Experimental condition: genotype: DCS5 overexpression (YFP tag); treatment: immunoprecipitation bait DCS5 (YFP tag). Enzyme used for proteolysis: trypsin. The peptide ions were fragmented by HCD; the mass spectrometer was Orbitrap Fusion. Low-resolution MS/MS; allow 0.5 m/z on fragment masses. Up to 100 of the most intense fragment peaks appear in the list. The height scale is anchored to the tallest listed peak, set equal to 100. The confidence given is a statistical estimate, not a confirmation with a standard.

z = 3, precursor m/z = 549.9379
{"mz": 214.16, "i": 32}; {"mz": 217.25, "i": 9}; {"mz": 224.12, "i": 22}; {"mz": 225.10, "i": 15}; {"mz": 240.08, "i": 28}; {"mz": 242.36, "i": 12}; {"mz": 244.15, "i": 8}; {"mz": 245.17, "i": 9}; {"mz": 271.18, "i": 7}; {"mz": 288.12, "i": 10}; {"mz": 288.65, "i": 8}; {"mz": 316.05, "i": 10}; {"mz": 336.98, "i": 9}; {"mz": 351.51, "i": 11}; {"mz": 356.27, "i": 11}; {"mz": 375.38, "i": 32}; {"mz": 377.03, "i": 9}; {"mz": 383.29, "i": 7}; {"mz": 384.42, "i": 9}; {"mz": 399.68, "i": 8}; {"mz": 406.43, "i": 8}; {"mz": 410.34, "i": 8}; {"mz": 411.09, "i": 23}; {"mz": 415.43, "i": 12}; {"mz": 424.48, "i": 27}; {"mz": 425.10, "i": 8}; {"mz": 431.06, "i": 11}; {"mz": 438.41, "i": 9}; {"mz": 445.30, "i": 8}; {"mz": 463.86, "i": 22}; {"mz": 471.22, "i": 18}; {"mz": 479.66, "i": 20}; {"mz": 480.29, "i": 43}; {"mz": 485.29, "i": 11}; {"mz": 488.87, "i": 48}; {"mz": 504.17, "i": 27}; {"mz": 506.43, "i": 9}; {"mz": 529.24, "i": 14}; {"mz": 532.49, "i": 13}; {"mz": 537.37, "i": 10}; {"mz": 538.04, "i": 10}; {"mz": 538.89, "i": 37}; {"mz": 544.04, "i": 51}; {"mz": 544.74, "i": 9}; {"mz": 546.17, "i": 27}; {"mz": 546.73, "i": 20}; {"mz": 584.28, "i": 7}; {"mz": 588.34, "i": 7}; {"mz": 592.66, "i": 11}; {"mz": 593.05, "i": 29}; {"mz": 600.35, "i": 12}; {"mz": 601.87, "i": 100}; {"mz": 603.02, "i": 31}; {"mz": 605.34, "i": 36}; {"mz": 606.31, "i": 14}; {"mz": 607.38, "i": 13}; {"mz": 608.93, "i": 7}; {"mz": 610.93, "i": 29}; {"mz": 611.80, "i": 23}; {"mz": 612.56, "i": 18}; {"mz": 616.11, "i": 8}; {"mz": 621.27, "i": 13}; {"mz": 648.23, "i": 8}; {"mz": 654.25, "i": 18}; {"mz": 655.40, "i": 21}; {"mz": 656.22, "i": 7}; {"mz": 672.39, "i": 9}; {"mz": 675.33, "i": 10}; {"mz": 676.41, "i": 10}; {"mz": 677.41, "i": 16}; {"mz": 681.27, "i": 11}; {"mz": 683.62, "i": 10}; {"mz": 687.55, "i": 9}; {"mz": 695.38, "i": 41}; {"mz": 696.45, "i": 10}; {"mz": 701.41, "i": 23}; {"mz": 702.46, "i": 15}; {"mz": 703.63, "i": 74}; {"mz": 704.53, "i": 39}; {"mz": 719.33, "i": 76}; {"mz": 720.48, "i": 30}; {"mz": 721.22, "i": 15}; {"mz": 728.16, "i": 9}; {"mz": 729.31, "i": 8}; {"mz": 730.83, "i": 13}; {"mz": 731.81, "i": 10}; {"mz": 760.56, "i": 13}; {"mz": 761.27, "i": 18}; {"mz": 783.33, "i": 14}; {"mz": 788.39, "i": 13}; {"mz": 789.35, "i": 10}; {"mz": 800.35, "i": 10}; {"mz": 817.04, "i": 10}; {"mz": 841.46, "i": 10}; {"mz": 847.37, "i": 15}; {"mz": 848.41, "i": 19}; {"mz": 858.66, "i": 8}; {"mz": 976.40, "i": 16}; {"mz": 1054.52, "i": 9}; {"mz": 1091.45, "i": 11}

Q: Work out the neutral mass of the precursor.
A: 1646.792 Da = 3 × (m/z − 1.00728).

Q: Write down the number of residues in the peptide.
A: A total of 13 residues.

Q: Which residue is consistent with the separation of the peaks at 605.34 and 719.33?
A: The interval measures 113.99 and matches asparagine (N), residue mass 114.04.

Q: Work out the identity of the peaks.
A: a2 at 214.16; b2-H2O at 224.12; y2-NH3 at 271.18; y2 at 288.12; y3 at 375.38; b3-H2O at 410.34; y7^2+ at 424.48; y8^2+ at 488.87; y4 at 504.17; precursor-H2O^3+ at 544.04; y9^2+ at 546.17; y5-NH3 at 588.34; y5 at 605.34; y5 isotope at 606.31; y10^2+ at 610.93; b5-H2O at 654.25; y11^2+ at 703.63; y6 at 719.33; y6 isotope at 720.48; y12^2+ at 760.56; y7 at 847.37; y8 at 976.40; y9 at 1091.45

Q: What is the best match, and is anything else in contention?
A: QLWEDEKNTESLR 99%